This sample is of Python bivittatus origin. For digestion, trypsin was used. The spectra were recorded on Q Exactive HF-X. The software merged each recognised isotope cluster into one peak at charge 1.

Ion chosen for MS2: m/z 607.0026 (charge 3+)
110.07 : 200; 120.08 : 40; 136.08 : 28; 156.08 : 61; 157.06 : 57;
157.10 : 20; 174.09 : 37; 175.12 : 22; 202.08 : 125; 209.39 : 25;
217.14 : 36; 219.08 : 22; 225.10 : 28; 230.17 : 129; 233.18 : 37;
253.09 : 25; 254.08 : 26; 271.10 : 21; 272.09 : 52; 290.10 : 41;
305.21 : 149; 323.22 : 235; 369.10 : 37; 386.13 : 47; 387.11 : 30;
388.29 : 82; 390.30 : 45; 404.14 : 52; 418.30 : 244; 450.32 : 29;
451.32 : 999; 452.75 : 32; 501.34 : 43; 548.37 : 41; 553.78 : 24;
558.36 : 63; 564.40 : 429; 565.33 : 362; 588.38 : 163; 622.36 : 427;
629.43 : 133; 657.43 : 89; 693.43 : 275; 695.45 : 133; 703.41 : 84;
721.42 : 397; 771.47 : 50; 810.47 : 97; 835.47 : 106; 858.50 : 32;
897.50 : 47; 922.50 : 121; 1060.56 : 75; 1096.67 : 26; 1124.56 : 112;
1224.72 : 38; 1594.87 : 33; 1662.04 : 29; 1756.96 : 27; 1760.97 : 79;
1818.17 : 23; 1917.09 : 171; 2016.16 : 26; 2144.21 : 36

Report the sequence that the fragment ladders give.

The precursor appears at m/z 607.0026 with charge 3+; its neutral mass is 1817.986 Da.

Take water plus a proton (19.018) as the start and read the y series from the C-terminus:
y1 451.32: +432.30 = K(+304.21)
y2 564.40: +113.08 = L/I
y3 695.45: +131.05 = M
y4 810.47: +115.02 = D
y5 897.50: +87.03 = S
Difference between MH+ and the last y ion: 921.49 = an unassigned stretch

b fragments, read from the N-terminus, starting with one proton (1.007):
b1 418.30: +417.29 = L/I with the terminal +304.21
b2 565.33: +147.03 = M(+15.99)
b3 622.36: +57.03 = G
b4 721.42: +99.06 = V
b5 835.47: +114.05 = N
b6 922.50: +87.03 = S
b8 1124.56: +202.06 = a gap that may be A + M, or D + S (this step gives no order)
Remaining mass between the last b ion and MH+ - H2O: 676.42 = an unassigned stretch

The peptide that matches is (+304.21)-LM(+15.99)GVNSSDMLK(+304.21), with a calculated mass of 1817.988 Da. Telling L from I takes more than these masses.

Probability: 99%
Ions assigned:
451.32 → y1
564.40 → y2
695.45 → y3
810.47 → y4
897.50 → y5
418.30 → b1
565.33 → b2
622.36 → b3
721.42 → b4
835.47 → b5
922.50 → b6
1124.56 → b8
501.34 → b2-64
558.36 → b3-64
657.43 → b4-64
771.47 → b5-64
858.50 → b6-64
1060.56 → b8-64
390.30 → a1
693.43 → a4
157.10 → internal GV
174.09 → internal NS-28
202.08 → internal NS
272.09 → internal SSD-18
290.10 → internal SSD
404.14 → internal NSSD
305.21 → cleaved tag